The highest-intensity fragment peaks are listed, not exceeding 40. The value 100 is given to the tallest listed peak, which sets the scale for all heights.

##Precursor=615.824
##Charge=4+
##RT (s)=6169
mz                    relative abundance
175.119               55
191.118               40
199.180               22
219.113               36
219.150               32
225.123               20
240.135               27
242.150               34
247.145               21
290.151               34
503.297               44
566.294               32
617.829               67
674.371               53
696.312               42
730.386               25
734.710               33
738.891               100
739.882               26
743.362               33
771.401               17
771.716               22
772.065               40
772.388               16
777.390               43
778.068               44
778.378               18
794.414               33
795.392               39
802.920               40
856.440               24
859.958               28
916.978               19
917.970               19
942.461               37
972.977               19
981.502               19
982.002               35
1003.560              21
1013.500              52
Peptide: LQEKEDLQELNDRLAVYIDR, probability 99%
Mods: none
Elemental formula: C106H174N30O37
Theoretical neutral mass: 2459.2656 Da
Share of listed intensity explained: 50%
Taxon: Mus musculus
Observed mass: 2459.267 Da
Stretches of unproven order: L1-Q2, E3-K4, N11-D12, R13-V16, Y17-I18
Peaks accounted for:
| m/z | ion |
|---|---|
| 738.891 | y_12 2+ |
| 617.829 | y_10 2+ |
| 175.119 | y_1 |
| 674.371 | y_11 2+ |
| 503.297 | y_8 2+ |
| 802.920 | y_13 2+ |
| 982.002 | y_16 2+ isotope |
| 290.151 | y_2 |
| 242.150 | b_2 |
| 743.362 | b_6 |
| 794.414 | y_13-NH3 2+ |
| 566.294 | y_4 |
| 730.386 | y_12-NH3 2+ |
| 856.440 | b_7 |
| 225.123 | b_2-NH3 |
| 916.978 | y_15 2+ |
| 972.977 | y_16-NH3 2+ |
| 981.502 | y_16 2+ |

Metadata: The sample derives from Mus musculus. Digestion protease: trypsin. Mass spectrometer: Orbitrap Exploris 480. Fragmentation method: HCD.